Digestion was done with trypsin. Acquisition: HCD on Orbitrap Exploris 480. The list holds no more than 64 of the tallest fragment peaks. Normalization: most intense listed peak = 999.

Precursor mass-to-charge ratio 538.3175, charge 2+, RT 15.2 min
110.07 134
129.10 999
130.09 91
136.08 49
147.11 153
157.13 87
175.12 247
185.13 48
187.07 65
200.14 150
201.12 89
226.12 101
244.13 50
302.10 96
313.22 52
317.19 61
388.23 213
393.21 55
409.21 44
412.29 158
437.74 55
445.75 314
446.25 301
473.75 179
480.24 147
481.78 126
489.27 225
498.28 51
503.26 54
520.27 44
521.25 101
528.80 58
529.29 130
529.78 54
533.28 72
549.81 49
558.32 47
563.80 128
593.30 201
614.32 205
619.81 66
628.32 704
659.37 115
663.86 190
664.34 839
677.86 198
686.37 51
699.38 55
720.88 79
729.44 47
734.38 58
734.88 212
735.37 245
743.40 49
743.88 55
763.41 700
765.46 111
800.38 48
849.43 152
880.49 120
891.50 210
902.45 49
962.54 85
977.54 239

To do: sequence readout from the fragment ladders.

The precursor at m/z 538.3175 with charge 2+ has a neutral mass of 1074.620 Da.

We read the y series from the C-terminus, starting from water plus a proton (19.018):
y1 175.12: +156.10 = R
y3 317.19: +142.07 = a mass that would fit A + A
y5 593.30: +276.11 = a gap, perhaps E + F
y6 664.34: +71.04 = A
y7 763.41: +99.07 = V
y8 891.50: +128.09 = K
y9 962.54: +71.04 = A
Taking the last y ion from MH+ leaves 113.09 = L/I

The b series goes from the N-terminus, and its starting value is a proton (1.007):
b2 185.13: +184.12 = a gap, perhaps A + L/I
b3 313.22: +128.09 = K
b4 412.29: +99.07 = V

Together the steps give LAKVA(276.11 Da)(142.07 Da)R, with each open stretch written as its mass. L is written for L/I.

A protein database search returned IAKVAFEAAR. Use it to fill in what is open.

The gap of 276.11 is FE, calculated 276.111.
The gap of 142.07 is AA, calculated 142.074.
Whole peptide: calculated 1074.619 Da, measured 1074.620.

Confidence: 99%
Annotation:
* 175.12 = y1
* 317.19 = y3
* 593.30 = y5
* 664.34 = y6
* 763.41 = y7
* 891.50 = y8
* 446.25 = y8++
* 962.54 = y9
* 481.78 = y9++
* 185.13 = b2
* 313.22 = b3
* 412.29 = b4
* 437.74 = y8-NH3++
* 157.13 = a2